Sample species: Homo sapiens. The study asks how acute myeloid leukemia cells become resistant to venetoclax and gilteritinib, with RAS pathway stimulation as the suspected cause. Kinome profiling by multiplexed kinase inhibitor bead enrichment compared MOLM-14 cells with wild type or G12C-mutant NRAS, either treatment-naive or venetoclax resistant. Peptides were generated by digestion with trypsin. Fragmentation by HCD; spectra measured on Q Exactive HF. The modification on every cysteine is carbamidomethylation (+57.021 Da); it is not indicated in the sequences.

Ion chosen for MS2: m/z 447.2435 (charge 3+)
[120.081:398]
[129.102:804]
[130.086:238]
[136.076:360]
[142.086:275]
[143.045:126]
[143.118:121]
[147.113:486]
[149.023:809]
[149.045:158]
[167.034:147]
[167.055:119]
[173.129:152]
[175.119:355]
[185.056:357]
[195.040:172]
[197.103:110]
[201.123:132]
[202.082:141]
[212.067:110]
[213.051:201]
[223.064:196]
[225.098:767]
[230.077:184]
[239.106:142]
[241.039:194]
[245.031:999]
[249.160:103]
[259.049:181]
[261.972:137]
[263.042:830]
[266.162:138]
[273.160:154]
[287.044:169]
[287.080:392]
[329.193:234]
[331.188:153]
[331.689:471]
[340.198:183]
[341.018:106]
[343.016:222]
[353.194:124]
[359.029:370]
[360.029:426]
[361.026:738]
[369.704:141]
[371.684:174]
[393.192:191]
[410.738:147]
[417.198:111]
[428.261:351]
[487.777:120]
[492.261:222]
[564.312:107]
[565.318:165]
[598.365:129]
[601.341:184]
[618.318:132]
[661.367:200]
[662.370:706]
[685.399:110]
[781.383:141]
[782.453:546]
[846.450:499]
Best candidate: (ac)-VSHKPSGLVM(ox)AR (confidence 80%)
Fragment matches: 662.370 y6, 782.453 y8-CH4SO, 846.450 y8, 331.689 y6(2+), 175.119 y1, 428.261 y4-CH4SO, 142.086 b1, 329.193 y3-CH4SO, 492.261 y4, 393.192 y3, 201.123 a2, 598.365 y6-CH4SO, 487.777 y9(2+), 685.399 y7-CH4SO